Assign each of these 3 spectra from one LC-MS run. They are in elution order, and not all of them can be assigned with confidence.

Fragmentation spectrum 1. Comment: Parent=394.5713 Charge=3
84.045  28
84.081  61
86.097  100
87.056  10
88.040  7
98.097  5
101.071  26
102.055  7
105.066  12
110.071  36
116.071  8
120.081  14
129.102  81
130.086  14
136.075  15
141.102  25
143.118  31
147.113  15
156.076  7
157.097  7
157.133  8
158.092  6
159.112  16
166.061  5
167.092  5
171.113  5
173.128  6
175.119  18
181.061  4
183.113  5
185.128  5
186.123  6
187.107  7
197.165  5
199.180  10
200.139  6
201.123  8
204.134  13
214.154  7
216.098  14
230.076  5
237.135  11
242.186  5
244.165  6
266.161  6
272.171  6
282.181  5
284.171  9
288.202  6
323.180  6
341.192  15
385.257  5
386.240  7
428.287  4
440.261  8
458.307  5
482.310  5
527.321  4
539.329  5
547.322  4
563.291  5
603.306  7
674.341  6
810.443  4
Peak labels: [(147.113, "y1"), (341.192, "y2"), (440.261, "y3"), (539.329, "y4"), (242.186, "b2"), (428.287, "b4"), (129.102, "y1-H2O"), (130.086, "y1-NH3"), (323.180, "y2-H2O"), (84.045, "immonium Q-NH3"), (84.081, "immonium K-NH3"), (86.097, "immonium L/I"), (101.071, "immonium Q"), (110.071, "immonium H")]
Candidates:
1. KLSVSQVVH(cam)K | favoured

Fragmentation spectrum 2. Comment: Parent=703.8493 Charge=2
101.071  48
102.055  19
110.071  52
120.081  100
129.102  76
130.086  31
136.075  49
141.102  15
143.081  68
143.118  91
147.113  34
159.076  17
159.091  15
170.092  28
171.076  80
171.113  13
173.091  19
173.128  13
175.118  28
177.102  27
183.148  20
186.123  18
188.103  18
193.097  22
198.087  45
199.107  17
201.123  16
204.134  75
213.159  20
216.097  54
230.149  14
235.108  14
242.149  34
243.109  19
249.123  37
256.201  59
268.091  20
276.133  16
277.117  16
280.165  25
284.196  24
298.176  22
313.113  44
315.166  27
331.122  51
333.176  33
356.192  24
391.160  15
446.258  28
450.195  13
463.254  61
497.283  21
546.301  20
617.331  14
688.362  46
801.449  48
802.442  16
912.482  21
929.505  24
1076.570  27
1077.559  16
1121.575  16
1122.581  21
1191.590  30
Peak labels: [(147.113, "y1"), (204.134, "y2"), (333.176, "y3"), (446.258, "y4"), (688.362, "y6"), (801.449, "y7"), (929.505, "y8"), (1076.570, "y9"), (1191.590, "y10"), (216.097, "b2"), (331.122, "b3"), (129.102, "y1-H2O"), (130.086, "y1-NH3"), (186.123, "y2-H2O"), (315.166, "y3-H2O"), (912.482, "y8-NH3"), (198.087, "b2-H2O"), (313.113, "b3-H2O"), (188.103, "a2"), (356.192, "internal QLN"), (391.160, "internal DFQ"), (101.071, "immonium Q"), (102.055, "immonium E"), (120.081, "immonium F")]
Candidates:
1. (cam)-GTDFQLNQLEGK | favoured

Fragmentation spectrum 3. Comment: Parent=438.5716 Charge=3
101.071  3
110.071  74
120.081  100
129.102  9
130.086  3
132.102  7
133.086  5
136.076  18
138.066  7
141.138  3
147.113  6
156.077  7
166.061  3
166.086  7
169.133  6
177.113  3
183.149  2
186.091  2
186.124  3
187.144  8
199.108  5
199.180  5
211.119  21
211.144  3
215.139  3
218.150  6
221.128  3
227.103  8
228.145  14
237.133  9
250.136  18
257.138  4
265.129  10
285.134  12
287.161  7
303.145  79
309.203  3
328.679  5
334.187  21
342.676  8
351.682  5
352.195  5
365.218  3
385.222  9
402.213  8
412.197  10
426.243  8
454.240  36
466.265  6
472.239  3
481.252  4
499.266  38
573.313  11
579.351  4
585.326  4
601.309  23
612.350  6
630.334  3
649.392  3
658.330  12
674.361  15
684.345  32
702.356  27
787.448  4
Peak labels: [(166.086, "y1"), (303.145, "y2"), (402.213, "y3"), (499.266, "y4"), (250.136, "y4 2+"), (612.350, "y5"), (228.145, "b2"), (454.240, "b4"), (601.309, "b5"), (702.356, "b6"), (351.682, "b6 2+"), (285.134, "y2-H2O"), (481.252, "y4-H2O"), (211.119, "b2-NH3"), (684.345, "b6-H2O"), (342.676, "b6-H2O 2+"), (426.243, "a4"), (573.313, "a5"), (674.361, "a6"), (183.149, "internal LP-CO"), (187.144, "internal TL-CO"), (199.108, "internal PE-CO"), (211.144, "internal LP"), (215.139, "internal TL"), (227.103, "internal PE"), (237.133, "internal VH"), (334.187, "internal PVH"), (110.071, "immonium H"), (120.081, "immonium F")]
Candidates:
1. ARPEFTLPVHF | secure

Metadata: Recorded for this sample: material: lung. Digested with trypsin. Ions fragmented via HCD.